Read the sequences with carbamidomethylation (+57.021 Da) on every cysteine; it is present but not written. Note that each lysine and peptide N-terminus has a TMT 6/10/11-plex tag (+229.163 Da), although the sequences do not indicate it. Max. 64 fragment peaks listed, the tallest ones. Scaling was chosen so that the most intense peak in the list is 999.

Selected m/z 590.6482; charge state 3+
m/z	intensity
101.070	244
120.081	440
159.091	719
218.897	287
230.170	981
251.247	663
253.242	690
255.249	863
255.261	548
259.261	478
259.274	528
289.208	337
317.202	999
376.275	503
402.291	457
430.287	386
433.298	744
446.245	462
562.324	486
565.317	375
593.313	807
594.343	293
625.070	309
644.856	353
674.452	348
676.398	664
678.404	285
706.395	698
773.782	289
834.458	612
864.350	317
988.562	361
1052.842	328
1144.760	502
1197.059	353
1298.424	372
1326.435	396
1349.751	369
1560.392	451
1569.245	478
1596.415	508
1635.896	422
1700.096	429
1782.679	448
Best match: DTFLQMEGWGK
Est. probability: 0.99
Other candidates: nothing close
Modified residues: only the fixed ones | Molecular formula: C75[13C]8H126N16[15N]2O22S | Monoisotopic mass: 1768.9224 Da | Precursor mass error: +0.2 ppm | Backbone bonds with an ion: 7 of 10 | Protein: Beta-galactosidase (MGAL_10B090828, A0A8B6G6H2) | Position in protein: 492-502 | Organism: Mytilus galloprovincialis | Precursor neutral mass: 1768.923 Da
Peak annotations:
  101.070 imm. Q
  120.081 imm. F
  159.091 imm. W
  230.170 tag ion
  317.202 a1
  376.275 y1
  433.298 y2
  446.245 b2
  565.317 a3
  593.313 b3
  676.398 y4
  678.404 a4
  706.395 b4
  834.458 b5

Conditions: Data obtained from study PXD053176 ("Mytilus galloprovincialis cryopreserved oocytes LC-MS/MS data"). The sample was obtained from Mytilus galloprovincialis. Experimental condition: material: oocytes; multiplexed conditions: seawater control, DMSO 1.5 M, ethylene glycol 1.5 M, each cryoprotectant with flash freezing or monitored slow freezing; fraction: 6. Cleaved with trypsin. Measured on LTQ Orbitrap Elite.